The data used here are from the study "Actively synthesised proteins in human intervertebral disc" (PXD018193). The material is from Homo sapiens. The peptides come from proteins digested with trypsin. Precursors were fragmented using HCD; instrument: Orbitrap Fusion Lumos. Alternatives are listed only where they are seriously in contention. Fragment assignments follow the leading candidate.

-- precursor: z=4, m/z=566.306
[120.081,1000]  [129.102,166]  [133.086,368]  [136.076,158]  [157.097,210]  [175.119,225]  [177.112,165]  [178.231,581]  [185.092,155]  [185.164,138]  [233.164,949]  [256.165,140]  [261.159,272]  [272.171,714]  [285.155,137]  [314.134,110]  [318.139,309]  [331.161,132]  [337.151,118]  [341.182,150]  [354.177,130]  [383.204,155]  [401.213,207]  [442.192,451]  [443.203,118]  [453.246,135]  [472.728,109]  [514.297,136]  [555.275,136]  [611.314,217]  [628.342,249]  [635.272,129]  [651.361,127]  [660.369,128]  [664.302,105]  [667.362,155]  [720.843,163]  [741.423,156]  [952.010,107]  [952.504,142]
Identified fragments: none
Best hit: no peptide assigned